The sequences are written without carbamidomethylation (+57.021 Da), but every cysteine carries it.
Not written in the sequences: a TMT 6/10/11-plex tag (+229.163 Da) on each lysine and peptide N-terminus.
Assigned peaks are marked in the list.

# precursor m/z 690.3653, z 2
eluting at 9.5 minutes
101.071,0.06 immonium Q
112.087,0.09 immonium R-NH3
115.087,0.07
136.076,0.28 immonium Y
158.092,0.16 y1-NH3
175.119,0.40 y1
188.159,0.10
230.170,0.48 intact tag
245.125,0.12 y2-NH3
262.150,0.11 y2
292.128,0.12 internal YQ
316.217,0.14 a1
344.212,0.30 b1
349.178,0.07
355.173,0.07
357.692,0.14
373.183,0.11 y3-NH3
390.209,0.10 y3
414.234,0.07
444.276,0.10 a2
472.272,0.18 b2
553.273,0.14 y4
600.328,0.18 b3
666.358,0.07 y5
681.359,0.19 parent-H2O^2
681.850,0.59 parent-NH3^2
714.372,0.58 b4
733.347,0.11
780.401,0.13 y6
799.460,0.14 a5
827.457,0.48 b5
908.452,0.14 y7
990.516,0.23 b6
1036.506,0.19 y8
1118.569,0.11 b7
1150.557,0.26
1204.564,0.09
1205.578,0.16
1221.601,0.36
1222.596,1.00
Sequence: NQQNIYQSR, 99%
Formula: C55[13C]4H95N18[15N]O19
Monoisotopic mass: 1378.7156 Da
Error: +0.3 ppm
Bonds covered: 8 of 8
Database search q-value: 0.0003
Measured neutral mass: 1378.716 Da

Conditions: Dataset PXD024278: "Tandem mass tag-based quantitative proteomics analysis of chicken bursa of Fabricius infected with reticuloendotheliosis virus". Organism of origin: Gallus gallus. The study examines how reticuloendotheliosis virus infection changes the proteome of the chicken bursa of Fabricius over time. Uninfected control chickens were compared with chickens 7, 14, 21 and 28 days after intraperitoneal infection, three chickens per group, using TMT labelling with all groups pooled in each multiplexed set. Recorded for this sample: strain: specific-pathogen-free chicken; material: bursa of Fabricius; fraction: 5. Enzyme: trypsin. For these measurements the instrument was Q Exactive Plus and fragmentation was done by HCD.